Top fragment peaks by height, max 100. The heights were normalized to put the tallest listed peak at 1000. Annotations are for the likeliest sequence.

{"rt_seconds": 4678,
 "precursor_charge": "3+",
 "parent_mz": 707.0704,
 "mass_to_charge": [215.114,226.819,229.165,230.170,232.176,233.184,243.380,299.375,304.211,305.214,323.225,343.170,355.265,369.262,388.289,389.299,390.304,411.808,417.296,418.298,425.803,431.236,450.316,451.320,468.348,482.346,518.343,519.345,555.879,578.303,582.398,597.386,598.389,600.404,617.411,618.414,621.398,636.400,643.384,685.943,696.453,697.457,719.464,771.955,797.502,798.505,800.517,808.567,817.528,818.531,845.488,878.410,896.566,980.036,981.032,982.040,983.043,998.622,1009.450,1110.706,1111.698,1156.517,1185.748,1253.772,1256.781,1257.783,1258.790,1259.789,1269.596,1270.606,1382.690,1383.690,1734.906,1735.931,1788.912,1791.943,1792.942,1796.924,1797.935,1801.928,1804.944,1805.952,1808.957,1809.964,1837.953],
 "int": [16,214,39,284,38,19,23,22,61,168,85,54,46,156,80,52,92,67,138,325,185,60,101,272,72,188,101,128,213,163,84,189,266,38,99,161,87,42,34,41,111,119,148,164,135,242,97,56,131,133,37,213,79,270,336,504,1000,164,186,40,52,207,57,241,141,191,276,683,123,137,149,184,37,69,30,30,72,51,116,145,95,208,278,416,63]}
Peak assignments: 431.24 -> y4 | 578.30 -> y5 | 878.41 -> y8 | 1009.45 -> y9 | 1156.52 -> y10 | 1269.60 -> y11 | 1382.69 -> y12 | 369.26 -> b1^2 | 425.80 -> b2^2 | 482.35 -> b3^2 | 555.88 -> b4^2 | 621.40 -> b5^2 | 215.11 -> y2-NH3 | 343.17 -> y3-NH3 | 305.21 -> whole tag | 1270.61 -> y11 13C | 1383.69 -> y12 13C
Best candidate: (+304.21)-K(+304.21)LLFMGNEFAQGR (confidence 99%)
Mods: a TMTpro tag on the N-terminus and a TMTpro tag on K1; Chemical formula: C84[13C]14H157N21[15N]4O24S; Observed mass: 2118.189 Da

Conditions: Peptides were produced with trypsin as the protease. Data were collected on Orbitrap Fusion Lumos.